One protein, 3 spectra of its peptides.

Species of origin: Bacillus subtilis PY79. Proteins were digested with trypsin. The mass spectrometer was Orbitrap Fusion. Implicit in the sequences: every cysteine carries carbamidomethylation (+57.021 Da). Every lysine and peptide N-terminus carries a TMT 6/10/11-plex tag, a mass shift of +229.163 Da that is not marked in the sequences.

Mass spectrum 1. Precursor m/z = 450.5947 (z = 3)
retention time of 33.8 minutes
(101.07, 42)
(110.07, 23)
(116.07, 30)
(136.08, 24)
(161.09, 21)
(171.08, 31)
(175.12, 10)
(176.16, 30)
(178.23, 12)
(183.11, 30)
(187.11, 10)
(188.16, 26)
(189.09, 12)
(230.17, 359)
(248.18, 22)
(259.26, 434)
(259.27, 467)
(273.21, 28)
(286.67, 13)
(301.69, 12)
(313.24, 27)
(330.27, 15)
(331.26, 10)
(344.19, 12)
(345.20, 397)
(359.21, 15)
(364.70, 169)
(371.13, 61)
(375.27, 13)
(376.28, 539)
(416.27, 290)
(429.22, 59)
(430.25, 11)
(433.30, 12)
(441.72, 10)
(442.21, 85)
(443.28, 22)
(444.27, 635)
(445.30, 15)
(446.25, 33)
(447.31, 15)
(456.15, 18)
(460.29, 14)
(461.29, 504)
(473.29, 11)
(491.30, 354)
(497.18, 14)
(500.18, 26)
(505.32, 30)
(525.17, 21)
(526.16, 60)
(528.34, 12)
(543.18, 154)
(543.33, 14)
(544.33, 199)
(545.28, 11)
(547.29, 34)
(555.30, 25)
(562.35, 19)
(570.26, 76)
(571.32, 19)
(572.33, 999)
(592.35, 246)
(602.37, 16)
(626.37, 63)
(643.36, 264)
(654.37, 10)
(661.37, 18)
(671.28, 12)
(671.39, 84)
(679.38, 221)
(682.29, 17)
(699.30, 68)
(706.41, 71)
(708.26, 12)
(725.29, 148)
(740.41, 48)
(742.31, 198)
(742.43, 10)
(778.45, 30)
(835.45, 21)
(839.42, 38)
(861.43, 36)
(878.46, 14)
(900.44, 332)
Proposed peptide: DVQVSTDK
Match confidence: 0.99
Peak annotations: [(572.33, "b3"), (444.27, "b2"), (376.28, "y1"), (345.20, "b1"), (230.17, "tag ion"), (491.30, "y2"), (416.27, "a2"), (592.35, "y3"), (679.38, "y4"), (544.33, "a3"), (671.39, "b4"), (740.41, "b5-H2O"), (101.07, "imm Q"), (171.08, "int. ST-H2O"), (778.45, "y5"), (555.30, "b3-NH3"), (161.09, "int. ST-CO"), (661.37, "y4-H2O"), (189.09, "int. ST"), (473.29, "y2-H2O"), (187.11, "int. VS"), (654.37, "b4-NH3")]

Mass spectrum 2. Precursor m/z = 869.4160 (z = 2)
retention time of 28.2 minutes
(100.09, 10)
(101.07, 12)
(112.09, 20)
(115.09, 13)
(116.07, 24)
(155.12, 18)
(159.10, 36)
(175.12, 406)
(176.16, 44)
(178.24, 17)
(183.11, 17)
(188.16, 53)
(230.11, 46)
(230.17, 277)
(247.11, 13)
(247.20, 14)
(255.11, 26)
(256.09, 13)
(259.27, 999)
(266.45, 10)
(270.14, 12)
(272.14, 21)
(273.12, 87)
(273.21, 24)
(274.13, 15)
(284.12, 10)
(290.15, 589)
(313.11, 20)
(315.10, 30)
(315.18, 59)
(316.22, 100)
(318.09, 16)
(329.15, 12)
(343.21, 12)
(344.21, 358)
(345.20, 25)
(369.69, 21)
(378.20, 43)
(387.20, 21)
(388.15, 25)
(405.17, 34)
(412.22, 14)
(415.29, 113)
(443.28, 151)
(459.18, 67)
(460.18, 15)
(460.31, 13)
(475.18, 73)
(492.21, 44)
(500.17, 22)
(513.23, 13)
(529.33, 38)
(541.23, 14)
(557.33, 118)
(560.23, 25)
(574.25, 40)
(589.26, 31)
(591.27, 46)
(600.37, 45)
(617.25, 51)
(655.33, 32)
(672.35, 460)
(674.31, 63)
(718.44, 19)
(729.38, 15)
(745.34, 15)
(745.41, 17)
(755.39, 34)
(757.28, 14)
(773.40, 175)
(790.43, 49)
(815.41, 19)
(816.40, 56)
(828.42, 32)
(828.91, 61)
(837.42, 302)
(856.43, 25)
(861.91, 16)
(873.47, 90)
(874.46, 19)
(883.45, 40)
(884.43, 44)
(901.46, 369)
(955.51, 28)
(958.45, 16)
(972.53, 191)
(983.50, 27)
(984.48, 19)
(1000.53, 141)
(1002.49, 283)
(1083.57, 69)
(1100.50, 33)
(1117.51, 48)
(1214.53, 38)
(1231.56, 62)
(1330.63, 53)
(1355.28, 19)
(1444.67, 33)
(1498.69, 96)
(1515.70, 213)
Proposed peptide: NVNDTQVM[+15.9949]VSDDR
Match confidence: 0.99
Peak annotations: [(290.15, "y2"), (672.35, "b4"), (175.12, "y1"), (901.46, "b6"), (344.21, "b1"), (837.42, "parent-CH4SO^2"), (1002.49, "y9-CH4SO"), (230.17, "tag ion"), (972.53, "a7"), (773.40, "b5"), (443.28, "b2"), (1000.53, "b7"), (557.33, "b3"), (415.29, "a2"), (316.22, "a1"), (873.47, "a6"), (273.12, "y2-NH3"), (475.18, "y4-NH3"), (1083.57, "b8-CH4SO"), (459.18, "int. NDTQ"), (674.31, "y6-CH4SO"), (1231.56, "y11-CH4SO"), (1330.63, "y12-CH4SO"), (1117.51, "y10-CH4SO"), (230.11, "int. TQ"), (591.27, "y5"), (492.21, "y4"), (884.43, "b6-NH3"), (574.25, "y5-NH3"), (883.45, "b6-H2O"), (529.33, "a3"), (405.17, "y3"), (755.39, "b5-H2O"), (655.33, "b4-NH3"), (983.50, "b7-NH3"), (388.15, "y3-NH3"), (272.14, "y2-H2O"), (112.09, "imm R-NH3"), (745.41, "a5"), (318.09, "int. SDD"), (247.11, "int. VM[+15.9949]"), (329.15, "int. VND"), (101.07, "imm Q")]

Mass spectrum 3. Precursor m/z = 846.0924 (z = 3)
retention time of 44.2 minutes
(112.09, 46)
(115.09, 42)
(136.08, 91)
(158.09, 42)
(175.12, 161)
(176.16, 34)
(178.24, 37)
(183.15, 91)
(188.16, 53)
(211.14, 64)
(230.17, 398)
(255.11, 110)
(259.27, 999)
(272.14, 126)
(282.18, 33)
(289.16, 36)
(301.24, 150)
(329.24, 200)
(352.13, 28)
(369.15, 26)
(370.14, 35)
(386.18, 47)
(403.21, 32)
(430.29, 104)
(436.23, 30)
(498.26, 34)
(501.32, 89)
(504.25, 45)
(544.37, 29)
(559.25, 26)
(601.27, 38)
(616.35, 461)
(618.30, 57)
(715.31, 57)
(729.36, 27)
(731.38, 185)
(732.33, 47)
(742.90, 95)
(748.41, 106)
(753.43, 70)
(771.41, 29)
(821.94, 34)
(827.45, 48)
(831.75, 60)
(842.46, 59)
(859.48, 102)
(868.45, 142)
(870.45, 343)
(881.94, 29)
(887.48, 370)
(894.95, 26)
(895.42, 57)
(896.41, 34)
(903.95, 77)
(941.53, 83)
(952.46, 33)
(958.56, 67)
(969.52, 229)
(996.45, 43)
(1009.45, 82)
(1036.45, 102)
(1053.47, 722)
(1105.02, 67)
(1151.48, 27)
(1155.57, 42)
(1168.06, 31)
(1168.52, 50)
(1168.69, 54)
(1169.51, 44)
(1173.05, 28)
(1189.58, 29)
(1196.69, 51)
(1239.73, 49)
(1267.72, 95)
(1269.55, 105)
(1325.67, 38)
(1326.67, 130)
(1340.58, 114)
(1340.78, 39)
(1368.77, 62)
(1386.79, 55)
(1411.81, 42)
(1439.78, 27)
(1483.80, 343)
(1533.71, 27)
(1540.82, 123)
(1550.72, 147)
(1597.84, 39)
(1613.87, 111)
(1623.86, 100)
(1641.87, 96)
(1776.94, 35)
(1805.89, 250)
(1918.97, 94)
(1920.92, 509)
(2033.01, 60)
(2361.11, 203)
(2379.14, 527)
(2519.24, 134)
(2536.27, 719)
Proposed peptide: VTADDRVPLATDGTYNNTNNR
Match confidence: 0.99
Peak annotations: [(1053.47, "y9"), (2536.27, "parent"), (1920.92, "y17"), (616.35, "b4"), (230.17, "tag ion"), (887.48, "b6"), (870.45, "b6-NH3"), (1483.80, "b12"), (1805.89, "y16"), (969.52, "b7-NH3"), (329.24, "b1"), (731.38, "b5"), (175.12, "y1"), (301.24, "a1"), (1550.72, "y14"), (272.14, "y2-NH3"), (1540.82, "b13"), (1340.58, "y12"), (1613.87, "a14"), (1269.55, "y11"), (430.29, "b2"), (859.48, "a6"), (1036.45, "y9-NH3"), (1623.86, "b14-H2O"), (1641.87, "b14"), (1267.72, "b10"), (1918.97, "b16"), (183.15, "int. PL-CO"), (136.08, "imm Y"), (501.32, "b3"), (211.14, "int. PL"), (1368.77, "b11"), (2033.01, "b17"), (618.30, "y5"), (715.31, "y6-NH3"), (1168.69, "a9"), (1196.69, "b9"), (1239.73, "a10"), (386.18, "y3-NH3"), (732.33, "y6"), (112.09, "imm R-NH3"), (504.25, "y4"), (996.45, "y8"), (158.09, "y1-NH3"), (1340.78, "a11"), (601.27, "y5-NH3"), (289.16, "y2"), (498.26, "int. PLATD"), (282.18, "int. PLA"), (403.21, "y3"), (1151.48, "y10-NH3"), (1533.71, "y14-NH3")]

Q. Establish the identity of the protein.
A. Sporulation cortex protein CoxA (coxA, P94446).

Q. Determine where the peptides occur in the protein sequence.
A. VTADDRVPLATDGTYNNTNNR (84-104), NVNDTQVMVSDDR (136-148), DVQVSTDK (179-186).

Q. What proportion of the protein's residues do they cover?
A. The protein has 198 residues and they cover 42 of them (21%).